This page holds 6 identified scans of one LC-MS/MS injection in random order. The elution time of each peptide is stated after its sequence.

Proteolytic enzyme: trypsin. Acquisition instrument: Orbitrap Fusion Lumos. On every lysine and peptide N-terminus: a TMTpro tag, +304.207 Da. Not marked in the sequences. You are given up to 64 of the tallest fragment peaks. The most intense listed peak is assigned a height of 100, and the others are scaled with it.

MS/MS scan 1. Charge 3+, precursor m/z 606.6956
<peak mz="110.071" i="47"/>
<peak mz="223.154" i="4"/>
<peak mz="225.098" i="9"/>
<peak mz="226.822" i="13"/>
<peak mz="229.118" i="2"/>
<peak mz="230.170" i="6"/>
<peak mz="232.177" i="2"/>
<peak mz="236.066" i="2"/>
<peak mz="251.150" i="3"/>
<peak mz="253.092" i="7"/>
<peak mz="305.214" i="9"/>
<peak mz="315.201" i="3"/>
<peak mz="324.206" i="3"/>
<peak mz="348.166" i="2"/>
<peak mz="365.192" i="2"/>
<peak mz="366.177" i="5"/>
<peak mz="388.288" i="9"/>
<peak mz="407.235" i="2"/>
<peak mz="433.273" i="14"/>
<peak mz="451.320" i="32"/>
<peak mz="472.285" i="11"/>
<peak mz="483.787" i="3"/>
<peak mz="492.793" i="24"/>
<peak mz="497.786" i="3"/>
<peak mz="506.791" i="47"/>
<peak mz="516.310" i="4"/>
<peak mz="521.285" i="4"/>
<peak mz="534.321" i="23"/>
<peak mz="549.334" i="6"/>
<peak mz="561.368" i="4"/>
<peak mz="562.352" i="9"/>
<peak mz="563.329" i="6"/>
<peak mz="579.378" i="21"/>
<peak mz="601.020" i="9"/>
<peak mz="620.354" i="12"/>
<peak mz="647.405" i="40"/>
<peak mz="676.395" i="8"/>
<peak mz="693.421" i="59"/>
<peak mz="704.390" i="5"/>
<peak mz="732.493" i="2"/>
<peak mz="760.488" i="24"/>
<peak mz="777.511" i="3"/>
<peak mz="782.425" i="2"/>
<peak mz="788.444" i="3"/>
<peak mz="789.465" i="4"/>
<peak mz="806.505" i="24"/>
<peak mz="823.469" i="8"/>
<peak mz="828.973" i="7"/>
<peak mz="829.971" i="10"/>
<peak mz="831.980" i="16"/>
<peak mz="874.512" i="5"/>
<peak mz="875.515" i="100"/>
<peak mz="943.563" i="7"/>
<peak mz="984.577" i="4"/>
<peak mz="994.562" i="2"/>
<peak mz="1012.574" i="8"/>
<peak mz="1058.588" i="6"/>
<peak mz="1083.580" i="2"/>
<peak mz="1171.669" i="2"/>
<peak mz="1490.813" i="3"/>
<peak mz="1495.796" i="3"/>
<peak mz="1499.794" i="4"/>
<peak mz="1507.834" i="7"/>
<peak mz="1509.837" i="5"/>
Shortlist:
1. QTLIDHLNQK 99%
Assignments:
- y1, 451.320
- y2, 579.378
- y3, 693.421
- y4, 806.505
- y5, 943.563
- y5++, 472.285
- y6, 1058.588
- y7, 1171.669
- b1, 433.273
- b2, 534.321
- b3, 647.405
- b4, 760.488
- b5, 875.515
- b6, 1012.574
- b6++, 506.791
- b7++, 563.329
- b8++, 620.354
- y2-H2O, 561.368
- y2-NH3, 562.352
- y3-NH3, 676.395
- y6-NH3++, 521.285
- b2-H2O, 516.310
- b6-H2O, 994.562
- b6-H2O++, 497.786
- a4, 732.493
- a6, 984.577
- p-NH3+++, 601.020
- int(HL-CO), 223.154
- int(DH-CO), 225.098
- int(ID), 229.118
- int(HL), 251.150
- int(DH), 253.092
- int(HLN), 365.192
- int(IDH), 366.177
- immonium H, 110.071
- cleaved tag, 305.214
Eluted at 58.6 min

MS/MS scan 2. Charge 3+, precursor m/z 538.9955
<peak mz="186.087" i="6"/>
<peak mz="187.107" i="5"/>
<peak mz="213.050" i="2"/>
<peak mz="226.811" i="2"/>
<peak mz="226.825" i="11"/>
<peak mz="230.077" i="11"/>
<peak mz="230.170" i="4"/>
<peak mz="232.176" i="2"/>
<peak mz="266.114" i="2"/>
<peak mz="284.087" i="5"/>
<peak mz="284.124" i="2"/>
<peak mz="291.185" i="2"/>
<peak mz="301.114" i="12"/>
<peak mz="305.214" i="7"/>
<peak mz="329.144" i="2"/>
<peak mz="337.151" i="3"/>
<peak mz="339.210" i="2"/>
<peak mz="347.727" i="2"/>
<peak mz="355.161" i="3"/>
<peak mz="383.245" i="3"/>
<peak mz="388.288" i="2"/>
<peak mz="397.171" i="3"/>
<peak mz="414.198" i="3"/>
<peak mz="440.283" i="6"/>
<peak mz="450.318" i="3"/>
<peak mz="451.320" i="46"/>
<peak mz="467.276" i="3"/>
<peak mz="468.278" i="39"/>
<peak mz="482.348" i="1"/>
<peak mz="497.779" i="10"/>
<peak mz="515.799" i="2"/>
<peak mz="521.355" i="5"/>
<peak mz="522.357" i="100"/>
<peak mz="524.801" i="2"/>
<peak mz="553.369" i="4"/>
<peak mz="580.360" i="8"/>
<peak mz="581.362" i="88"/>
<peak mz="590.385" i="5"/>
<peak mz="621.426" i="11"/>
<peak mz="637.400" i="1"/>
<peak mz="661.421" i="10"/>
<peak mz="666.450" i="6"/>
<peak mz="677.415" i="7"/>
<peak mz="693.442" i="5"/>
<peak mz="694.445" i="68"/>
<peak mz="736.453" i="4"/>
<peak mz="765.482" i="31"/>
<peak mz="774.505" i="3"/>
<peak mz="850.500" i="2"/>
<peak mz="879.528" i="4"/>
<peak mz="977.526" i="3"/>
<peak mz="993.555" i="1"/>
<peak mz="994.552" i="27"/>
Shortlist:
1. YLLANDVAK 99%
Assignments:
- y1, 451.320
- y2, 522.357
- y3, 621.426
- y4, 736.453
- y5, 850.500
- b1, 468.278
- b2, 581.362
- b3, 694.445
- b4, 765.482
- b5, 879.528
- b6, 994.552
- b6-NH3, 977.526
- a1, 440.283
- a2, 553.369
- a3, 666.450
- int(AN), 186.087
- int(ND), 230.077
- int(AND), 301.114
- int(NDV), 329.144
- int(LAND), 414.198
- cleaved tag, 305.214
Eluted at 68.9 min

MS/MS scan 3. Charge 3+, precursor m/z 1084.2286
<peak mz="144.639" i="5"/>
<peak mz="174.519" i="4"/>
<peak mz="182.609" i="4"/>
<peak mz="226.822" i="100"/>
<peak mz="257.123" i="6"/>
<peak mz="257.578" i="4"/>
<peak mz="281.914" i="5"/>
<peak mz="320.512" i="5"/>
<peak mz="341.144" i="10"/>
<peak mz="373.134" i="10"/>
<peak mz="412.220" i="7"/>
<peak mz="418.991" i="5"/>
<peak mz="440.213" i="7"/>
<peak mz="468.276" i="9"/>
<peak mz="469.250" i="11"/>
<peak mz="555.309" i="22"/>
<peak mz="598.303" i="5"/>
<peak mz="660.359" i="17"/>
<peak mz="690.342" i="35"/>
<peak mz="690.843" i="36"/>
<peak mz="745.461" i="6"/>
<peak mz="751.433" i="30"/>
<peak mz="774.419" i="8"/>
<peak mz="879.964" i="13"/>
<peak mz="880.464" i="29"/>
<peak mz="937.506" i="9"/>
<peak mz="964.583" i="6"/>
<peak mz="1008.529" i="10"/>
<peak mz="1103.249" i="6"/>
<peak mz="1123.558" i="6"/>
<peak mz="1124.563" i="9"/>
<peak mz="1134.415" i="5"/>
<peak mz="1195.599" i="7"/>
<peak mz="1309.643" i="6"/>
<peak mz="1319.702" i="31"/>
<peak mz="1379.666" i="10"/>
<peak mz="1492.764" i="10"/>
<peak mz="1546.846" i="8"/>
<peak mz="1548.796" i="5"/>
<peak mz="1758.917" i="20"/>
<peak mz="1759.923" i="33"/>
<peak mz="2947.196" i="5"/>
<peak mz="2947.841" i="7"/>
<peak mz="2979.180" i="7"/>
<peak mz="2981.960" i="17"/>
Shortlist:
1. YSPVEGADANALPDQVPEEVKEER 99%
Assignments:
- y5, 964.583
- y8, 1319.702
- y8++, 660.359
- y10, 1546.846
- y12, 1758.917
- y12++, 879.964
- b1, 468.276
- b2, 555.309
- b4, 751.433
- b5, 880.464
- b6, 937.506
- b7, 1008.529
- b8, 1123.558
- b11, 1379.666
- b12, 1492.764
- int(ANA), 257.123
- int(PDQ), 341.144
- int(EGAD), 373.134
- int(PDQV), 440.213
- y12 13C, 1759.923
Eluted at 66.1 min

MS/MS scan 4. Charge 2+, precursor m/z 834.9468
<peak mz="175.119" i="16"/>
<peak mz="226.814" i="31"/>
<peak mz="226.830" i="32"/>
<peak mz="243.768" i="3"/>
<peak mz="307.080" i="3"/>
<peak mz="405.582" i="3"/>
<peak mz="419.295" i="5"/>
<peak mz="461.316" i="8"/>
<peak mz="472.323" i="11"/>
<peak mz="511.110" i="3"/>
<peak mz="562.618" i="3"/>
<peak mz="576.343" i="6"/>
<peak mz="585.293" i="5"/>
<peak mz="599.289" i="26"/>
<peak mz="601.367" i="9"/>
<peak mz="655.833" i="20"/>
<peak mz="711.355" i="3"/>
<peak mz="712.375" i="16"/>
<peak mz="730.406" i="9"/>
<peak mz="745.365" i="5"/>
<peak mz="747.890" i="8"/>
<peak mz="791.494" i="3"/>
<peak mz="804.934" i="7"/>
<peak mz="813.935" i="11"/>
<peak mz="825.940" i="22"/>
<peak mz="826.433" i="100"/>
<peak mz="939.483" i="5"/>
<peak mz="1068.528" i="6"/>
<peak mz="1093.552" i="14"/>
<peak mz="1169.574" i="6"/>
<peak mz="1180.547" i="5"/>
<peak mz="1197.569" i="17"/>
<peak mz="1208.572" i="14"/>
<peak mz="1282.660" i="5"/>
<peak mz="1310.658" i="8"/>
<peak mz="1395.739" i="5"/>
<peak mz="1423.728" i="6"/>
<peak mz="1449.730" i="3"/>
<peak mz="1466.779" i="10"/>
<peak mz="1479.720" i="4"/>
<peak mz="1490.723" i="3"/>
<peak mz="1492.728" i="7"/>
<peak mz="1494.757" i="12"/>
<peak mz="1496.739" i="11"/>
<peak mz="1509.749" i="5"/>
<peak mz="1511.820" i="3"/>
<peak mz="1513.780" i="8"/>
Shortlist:
1. RDFSEEEIIAR 99%
Assignments:
- y1, 175.119
- y4, 472.323
- y5, 601.367
- y6, 730.406
- y9, 1093.552
- y10, 1208.572
- b1, 461.316
- b2, 576.343
- b5, 939.483
- b6, 1068.528
- b7, 1197.569
- b7++, 599.289
- b8, 1310.658
- b8++, 655.833
- b9, 1423.728
- b9++, 712.375
- b10, 1494.757
- b10++, 747.890
- b7-NH3, 1180.547
- a7, 1169.574
- a8, 1282.660
- a9, 1395.739
- a10, 1466.779
- p-H2O++, 825.940
- p-NH3++, 826.433
Eluted at 52.6 min

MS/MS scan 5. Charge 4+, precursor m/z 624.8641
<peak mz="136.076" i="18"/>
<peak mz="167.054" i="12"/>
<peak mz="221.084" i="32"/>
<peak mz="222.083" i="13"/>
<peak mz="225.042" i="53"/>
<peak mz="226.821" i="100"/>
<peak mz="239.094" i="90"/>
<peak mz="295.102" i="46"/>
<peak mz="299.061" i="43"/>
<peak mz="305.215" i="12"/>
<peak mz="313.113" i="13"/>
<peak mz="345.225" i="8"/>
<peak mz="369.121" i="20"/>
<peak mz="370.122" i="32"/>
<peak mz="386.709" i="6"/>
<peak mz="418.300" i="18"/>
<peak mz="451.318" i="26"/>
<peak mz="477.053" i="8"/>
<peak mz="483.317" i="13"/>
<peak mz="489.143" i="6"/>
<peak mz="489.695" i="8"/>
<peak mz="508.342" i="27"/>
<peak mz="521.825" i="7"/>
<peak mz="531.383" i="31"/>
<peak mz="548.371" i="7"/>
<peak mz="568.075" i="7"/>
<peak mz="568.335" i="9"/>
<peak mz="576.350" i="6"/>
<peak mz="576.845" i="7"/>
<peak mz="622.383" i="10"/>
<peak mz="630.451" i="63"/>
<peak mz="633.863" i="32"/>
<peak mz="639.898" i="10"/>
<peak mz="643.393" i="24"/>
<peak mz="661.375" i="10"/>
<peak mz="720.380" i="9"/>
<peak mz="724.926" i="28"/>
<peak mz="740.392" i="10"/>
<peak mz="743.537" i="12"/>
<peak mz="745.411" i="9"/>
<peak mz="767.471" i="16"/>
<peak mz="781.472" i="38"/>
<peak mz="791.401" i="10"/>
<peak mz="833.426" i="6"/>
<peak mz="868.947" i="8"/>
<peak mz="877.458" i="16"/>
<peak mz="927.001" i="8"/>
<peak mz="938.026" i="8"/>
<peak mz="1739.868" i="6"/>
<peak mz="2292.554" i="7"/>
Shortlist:
1. ILVIAADERYLPTDNGK 99%
Assignments:
- y1, 451.318
- y2, 508.342
- y3, 622.383
- y13++, 877.458
- b1, 418.300
- b2, 531.383
- b3, 630.451
- b4, 743.537
- b9++, 643.393
- b10++, 724.926
- b11++, 781.472
- b14++, 938.026
- y4-NH3, 720.380
- y10-NH3++, 740.392
- y12-NH3++, 833.426
- y13-NH3++, 868.947
- immonium Y, 136.076
- cleaved tag, 305.215
Eluted at 81.9 min

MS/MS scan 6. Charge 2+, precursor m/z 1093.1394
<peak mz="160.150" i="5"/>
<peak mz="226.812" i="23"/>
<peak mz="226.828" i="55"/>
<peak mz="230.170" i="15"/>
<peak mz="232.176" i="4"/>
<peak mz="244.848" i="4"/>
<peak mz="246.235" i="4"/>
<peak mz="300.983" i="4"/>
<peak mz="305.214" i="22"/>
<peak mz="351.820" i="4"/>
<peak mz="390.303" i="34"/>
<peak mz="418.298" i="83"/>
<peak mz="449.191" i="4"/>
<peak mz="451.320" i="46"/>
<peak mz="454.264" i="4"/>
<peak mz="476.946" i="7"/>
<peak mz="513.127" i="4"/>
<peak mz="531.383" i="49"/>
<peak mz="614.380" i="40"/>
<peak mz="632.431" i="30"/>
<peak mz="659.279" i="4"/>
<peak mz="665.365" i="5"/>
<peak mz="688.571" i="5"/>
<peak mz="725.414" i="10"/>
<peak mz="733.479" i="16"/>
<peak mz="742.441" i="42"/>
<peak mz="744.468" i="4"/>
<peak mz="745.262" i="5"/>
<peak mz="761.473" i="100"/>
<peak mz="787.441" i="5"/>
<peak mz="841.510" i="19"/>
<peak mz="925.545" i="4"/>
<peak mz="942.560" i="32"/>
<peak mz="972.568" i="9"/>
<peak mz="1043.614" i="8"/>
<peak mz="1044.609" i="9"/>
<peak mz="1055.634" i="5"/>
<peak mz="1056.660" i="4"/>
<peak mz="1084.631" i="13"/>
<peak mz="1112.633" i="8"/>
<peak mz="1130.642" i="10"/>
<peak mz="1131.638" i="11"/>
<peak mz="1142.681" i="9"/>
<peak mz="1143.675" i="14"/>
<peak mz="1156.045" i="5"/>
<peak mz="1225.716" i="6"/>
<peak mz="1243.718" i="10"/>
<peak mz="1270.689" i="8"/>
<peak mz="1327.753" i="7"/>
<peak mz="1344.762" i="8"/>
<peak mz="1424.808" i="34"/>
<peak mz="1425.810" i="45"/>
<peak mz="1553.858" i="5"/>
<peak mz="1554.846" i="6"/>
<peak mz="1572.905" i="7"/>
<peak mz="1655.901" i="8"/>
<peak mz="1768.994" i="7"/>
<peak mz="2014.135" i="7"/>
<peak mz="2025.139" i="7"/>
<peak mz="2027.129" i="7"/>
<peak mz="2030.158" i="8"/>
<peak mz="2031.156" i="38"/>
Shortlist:
1. ILTEPNASITVQYK 99%
Assignments:
- y1, 451.320
- y2, 614.380
- y3, 742.441
- y4, 841.510
- y5, 942.560
- y6, 1055.634
- y7, 1142.681
- y9, 1327.753
- y10, 1424.808
- y11, 1553.858
- b1, 418.298
- b2, 531.383
- b3, 632.431
- b4, 761.473
- b6, 972.568
- b7, 1043.614
- b8, 1130.642
- b9, 1243.718
- b10, 1344.762
- y3-NH3, 725.414
- b8-H2O, 1112.633
- b9-H2O, 1225.716
- a1, 390.303
- a4, 733.479
- p-NH3++, 1084.631
- cleaved tag, 305.214
- b7 13C, 1044.609
- b8 13C, 1131.638
- y10 13C, 1425.810
Eluted at 74.7 min